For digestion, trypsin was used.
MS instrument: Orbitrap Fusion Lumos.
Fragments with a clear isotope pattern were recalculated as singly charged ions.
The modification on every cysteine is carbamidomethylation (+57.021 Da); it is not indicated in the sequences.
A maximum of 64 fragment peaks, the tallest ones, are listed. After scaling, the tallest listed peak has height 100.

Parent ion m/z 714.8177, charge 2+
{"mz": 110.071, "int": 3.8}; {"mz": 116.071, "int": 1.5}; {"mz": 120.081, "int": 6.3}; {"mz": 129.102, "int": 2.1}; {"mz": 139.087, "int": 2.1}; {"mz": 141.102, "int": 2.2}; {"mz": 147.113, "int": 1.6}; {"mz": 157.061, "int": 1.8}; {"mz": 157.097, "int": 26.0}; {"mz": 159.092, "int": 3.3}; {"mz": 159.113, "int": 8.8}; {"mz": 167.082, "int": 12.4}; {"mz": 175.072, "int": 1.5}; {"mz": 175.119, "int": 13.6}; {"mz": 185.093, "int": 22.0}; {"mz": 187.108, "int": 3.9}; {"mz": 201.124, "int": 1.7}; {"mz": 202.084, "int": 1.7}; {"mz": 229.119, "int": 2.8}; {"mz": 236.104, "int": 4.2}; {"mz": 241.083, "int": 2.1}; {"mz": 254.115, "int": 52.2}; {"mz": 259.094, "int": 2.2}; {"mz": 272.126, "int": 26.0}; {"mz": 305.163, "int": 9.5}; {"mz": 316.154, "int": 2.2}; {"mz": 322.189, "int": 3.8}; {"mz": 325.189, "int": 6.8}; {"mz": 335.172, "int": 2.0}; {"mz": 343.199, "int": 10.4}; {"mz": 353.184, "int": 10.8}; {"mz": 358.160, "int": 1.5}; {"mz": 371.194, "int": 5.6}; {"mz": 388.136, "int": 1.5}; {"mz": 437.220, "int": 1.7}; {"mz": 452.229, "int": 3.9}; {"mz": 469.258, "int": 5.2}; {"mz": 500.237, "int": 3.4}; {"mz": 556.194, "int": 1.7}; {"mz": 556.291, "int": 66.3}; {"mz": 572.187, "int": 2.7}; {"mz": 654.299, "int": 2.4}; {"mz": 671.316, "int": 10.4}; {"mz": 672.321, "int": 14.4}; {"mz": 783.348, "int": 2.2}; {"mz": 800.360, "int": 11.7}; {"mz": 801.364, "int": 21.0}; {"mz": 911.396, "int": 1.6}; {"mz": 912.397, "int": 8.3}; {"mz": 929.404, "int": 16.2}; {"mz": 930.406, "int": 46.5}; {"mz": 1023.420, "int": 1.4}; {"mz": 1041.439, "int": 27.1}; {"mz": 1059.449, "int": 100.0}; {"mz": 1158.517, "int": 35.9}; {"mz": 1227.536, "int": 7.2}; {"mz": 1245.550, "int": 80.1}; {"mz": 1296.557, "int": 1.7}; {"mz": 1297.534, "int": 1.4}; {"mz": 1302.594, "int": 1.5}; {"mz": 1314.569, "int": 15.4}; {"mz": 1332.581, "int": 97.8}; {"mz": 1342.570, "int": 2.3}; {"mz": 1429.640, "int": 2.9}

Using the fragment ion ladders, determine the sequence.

For precursor m/z 714.8177 and charge 2+: neutral mass 1427.621 Da.

Here is the y series, read from the C-terminus and starting from water plus a proton (19.018):
y1 175.119: +156.101 = R
y2 322.189: +147.070 = F
y3 469.258: +147.069 = F
y4 556.291: +87.033 = S
y5 671.316: +115.025 = D
y6 800.360: +129.044 = E
y7 929.404: +129.044 = E
Last y ion to whole peptide (MH+): 499.22 = a stretch of undetermined residues

We read the b series from the N-terminus, starting from a proton (1.007):
b2 185.093: +184.086 = a gap (could be P + S, in either order)
b3 272.126: +87.033 = S
b4 371.194: +99.068 = V
b5 500.237: +129.043 = E

Partial sequence: (184.086 Da)SVEEEDSFFR.

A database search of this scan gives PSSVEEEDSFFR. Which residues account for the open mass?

184.086 Da is PS, whose residues add up to 184.085.
The whole peptide comes to 1427.620 Da, against 1427.621 measured.

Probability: 0.99
Marked peaks: 556.29 -> y4, 254.12 -> b3-H2O, 157.10 -> a2, 272.13 -> b3, 185.09 -> b2, 929.40 -> y7, 175.12 -> y1, 167.08 -> b2-H2O, 800.36 -> y6, 353.18 -> b4-H2O, 343.20 -> a4, 671.32 -> y5, 305.16 -> y2-NH3, 120.08 -> Imm-F, 371.19 -> b4, 469.26 -> y3, 452.23 -> y3-NH3, 322.19 -> y2, 500.24 -> b5, 316.15 -> int(SVE), 911.40 -> y7-H2O, 358.16 -> int(VEE), 388.14 -> int(EEE)